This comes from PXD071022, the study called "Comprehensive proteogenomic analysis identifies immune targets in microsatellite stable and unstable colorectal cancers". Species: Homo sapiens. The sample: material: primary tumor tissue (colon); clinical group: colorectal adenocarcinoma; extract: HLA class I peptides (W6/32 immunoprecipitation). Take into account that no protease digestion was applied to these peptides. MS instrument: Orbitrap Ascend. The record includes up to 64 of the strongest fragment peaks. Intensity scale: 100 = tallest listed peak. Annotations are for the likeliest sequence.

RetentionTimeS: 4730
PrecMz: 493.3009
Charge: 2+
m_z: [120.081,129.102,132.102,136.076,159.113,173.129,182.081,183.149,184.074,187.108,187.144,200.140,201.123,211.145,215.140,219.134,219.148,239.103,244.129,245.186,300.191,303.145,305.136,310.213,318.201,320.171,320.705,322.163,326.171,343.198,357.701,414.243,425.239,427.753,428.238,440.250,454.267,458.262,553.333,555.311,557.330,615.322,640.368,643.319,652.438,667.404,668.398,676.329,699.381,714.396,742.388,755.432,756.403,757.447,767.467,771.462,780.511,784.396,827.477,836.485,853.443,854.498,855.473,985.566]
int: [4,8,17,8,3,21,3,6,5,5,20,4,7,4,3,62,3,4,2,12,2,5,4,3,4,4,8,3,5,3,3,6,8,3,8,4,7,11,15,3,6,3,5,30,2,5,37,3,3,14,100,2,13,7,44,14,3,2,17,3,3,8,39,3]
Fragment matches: 132.102 = y1 +I | 219.134 = y2 +S | 318.201 = y3 +V | 771.462 = y7 | 215.140 = b2 +TL | 458.262 = b4 +KD | 555.311 = b5 +P | 668.398 = b6 +I | 767.467 = b7 +V | 854.498 = b8 +S | 427.753 = b8 2+ | 201.123 = y2-H2O | 300.191 = y3-H2O | 440.250 = b4-H2O | 836.485 = b8-H2O | 187.144 = a2 | 310.213 = int. PIV | 326.171 = int. DPI | 425.239 = int. DPIV | 454.267 = int. LKDP
ID: TLKDPIVSI
ID confidence: 0.99
Modified residues: none; Elemental formula: C45H80N10O14; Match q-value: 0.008; Protein match: Intermembrane lipid transfer protein VPS13B (VPS13B, Q7Z7G8); Measured neutral mass: 984.587 Da; Residues the ladder does not order: T1-L2, K3-D4